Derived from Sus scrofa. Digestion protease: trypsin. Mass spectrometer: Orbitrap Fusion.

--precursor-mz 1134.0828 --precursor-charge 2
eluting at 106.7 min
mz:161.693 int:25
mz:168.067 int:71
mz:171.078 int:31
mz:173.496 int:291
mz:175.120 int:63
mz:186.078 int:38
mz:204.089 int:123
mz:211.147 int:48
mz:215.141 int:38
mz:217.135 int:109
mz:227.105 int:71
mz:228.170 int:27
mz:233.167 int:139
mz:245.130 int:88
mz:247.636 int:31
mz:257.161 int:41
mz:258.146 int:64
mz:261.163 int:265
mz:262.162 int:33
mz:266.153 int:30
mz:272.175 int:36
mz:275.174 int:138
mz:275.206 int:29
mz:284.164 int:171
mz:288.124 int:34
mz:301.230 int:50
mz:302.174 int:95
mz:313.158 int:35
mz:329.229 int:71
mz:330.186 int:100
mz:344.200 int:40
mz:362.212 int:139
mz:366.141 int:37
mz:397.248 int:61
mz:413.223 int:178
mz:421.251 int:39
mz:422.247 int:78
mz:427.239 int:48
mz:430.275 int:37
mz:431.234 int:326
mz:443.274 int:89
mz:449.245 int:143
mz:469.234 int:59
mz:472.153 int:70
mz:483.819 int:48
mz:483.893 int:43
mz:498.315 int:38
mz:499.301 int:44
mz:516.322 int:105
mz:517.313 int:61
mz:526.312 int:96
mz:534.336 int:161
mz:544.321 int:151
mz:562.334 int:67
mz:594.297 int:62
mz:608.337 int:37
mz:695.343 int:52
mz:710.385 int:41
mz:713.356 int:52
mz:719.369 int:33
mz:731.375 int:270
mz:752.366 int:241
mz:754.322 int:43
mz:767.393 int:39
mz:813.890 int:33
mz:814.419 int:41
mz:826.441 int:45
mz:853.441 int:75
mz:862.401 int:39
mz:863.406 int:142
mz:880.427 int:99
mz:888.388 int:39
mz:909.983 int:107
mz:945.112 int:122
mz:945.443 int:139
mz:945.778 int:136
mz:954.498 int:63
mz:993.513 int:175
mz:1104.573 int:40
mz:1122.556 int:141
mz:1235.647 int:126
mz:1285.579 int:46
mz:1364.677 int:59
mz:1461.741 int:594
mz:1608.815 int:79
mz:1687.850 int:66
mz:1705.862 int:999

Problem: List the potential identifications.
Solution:
1) FLTSLPFPELEIQGTGDFQK, probability 0.99

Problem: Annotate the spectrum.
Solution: 275.174 y2 | 422.247 y3 | 594.297 y5 | 695.343 y6 | 752.366 y7 | 880.427 y8 | 993.513 y9 | 1122.556 y10 | 1235.647 y11 | 1364.677 y12 | 1461.741 y13 | 731.375 y13(2+) | 1608.815 y14 | 1705.862 y15 | 853.441 y15(2+) | 909.983 y16(2+) | 261.163 b2 | 362.212 b3 | 449.245 b4 | 562.334 b5 | 258.146 y2-NH3 | 863.406 y8-NH3 | 1687.850 y15-H2O | 344.200 b3-H2O | 431.234 b4-H2O | 544.321 b5-H2O | 233.167 a2 | 421.251 a4 | 534.336 a5 | 211.147 int. LP | 215.141 int. LT | 217.135 int. PF-CO | 227.105 int. PE | 245.130 int. PF | 284.164 int. LTS-H2O | 302.174 int. LTS | 469.234 int. PELE | 710.385 int. PELEIQ | 713.356 int. PFPELE